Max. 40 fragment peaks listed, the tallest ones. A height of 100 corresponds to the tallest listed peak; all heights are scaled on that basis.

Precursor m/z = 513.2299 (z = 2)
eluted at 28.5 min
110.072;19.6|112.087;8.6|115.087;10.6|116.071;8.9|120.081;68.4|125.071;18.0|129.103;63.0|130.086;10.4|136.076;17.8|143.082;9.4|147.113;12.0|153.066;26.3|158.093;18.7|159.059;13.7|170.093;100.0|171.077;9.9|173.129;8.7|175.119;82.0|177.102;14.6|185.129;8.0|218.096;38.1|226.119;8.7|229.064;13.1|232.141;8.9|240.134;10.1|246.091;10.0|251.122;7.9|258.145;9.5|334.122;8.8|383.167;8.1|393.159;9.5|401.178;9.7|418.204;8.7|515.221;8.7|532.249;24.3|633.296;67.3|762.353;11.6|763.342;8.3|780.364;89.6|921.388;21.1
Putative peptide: NMFTNQDR
Assignment confidence: 0.99
Other possibilities: none close
Modifications: none | Molecular formula: C41H64N14O15S | Mass error: +5.5 ppm | Intensity explained: 52% | Bonds covered: 5 of 7 | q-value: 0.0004 | From protein: Peptidyl-prolyl cis-trans isomerase FKBP9 (Fkbp9, Q9Z247) | Position in protein: 540-547 | Protein's organism: Mus musculus | Neutral mass: 1024.445 Da | Order taken from the database: N1-M2, Q6-D7
Matched peaks: y6 at 780.364; y1 at 175.119; F immonium at 120.081; y5 at 633.296; a2 at 218.096; y4 at 532.249; y1-NH3 at 158.093; b2-NH3 at 229.064; y6-H2O at 762.353; b2 at 246.091; y3-NH3 at 401.178; b3 at 393.159; y3 at 418.204; y4-NH3 at 515.221; R-NH3 immonium at 112.087; y6-NH3 at 763.342

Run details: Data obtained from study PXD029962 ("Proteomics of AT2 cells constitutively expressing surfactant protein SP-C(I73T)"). Sample species: Mus musculus. Proteomic comparison of isolated lung alveolar type 2 cells from postnatal day 21 mice. Mice carry the surfactant protein C I73T knock-in mutation, with or without AT2-specific Emc3 deletion, and are compared with controls. The aim is to see how Emc3 loss changes the proteome altered by the mutation. Recorded for this sample: strain: C57BL/6J; material: isolated lung alveolar type 2 cells; genotype: wild type (WT/CreERT). Proteolysis: trypsin. The fragmentation method was HCD, and the measurements were made on Q Exactive HF.